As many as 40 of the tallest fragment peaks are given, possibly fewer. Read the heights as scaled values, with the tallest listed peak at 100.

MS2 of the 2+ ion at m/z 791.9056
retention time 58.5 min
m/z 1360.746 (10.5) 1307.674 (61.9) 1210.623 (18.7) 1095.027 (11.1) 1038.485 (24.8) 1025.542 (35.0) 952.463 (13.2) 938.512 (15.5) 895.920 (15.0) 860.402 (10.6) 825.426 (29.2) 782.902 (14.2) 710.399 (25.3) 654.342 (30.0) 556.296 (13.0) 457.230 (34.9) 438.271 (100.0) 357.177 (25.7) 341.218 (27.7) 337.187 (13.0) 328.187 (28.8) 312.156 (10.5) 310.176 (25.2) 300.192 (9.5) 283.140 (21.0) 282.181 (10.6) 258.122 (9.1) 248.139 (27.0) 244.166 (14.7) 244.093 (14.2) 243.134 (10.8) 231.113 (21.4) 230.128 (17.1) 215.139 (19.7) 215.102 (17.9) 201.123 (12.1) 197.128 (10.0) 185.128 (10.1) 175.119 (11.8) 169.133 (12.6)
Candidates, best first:
  QFPGQSIDFFGALR, confident, 99%
Modified residues: none
Precursor error: +1.7 ppm
Explained intensity: 35%
Bond coverage: 7 of 13
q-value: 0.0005
Specificity: one end was not made by the enzyme
Marked peaks:
m/z 1360.746 (10.5)[?] 1307.674 (61.9)[y12] 1210.623 (18.7)[y11] 1095.027 (11.1)[?] 1038.485 (24.8)[?] 1025.542 (35.0)[y9] 952.463 (13.2)[?] 938.512 (15.5)[y8] 895.920 (15.0)[?] 860.402 (10.6)[?] 825.426 (29.2)[y7] 782.902 (14.2)[p-H2O++] 710.399 (25.3)[y6] 654.342 (30.0)[y12++] 556.296 (13.0)[?] 457.230 (34.9)[?] 438.271 (100.0)[?] 357.177 (25.7)[?] 341.218 (27.7)[?] 337.187 (13.0)[?] 328.187 (28.8)[?] 312.156 (10.5)[?] 310.176 (25.2)[?] 300.192 (9.5)[?] 283.140 (21.0)[int PGQ] 282.181 (10.6)[?] 258.122 (9.1)[b2-H2O] 248.139 (27.0)[a2] 244.166 (14.7)[?] 244.093 (14.2)[?] 243.134 (10.8)[?] 231.113 (21.4)[?] 230.128 (17.1)[?] 215.139 (19.7)[?] 215.102 (17.9)[?] 201.123 (12.1)[?] 197.128 (10.0)[?] 185.128 (10.1)[?] 175.119 (11.8)[y1] 169.133 (12.6)[?]

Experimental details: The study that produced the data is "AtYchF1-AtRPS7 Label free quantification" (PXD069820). The material is from Arabidopsis thaliana. Experimental condition: material: whole seedlings; time: 11 days old. The protein sample was treated with trypsin for digestion. Fragmentation was carried out by HCD, with Orbitrap Fusion Lumos as the instrument.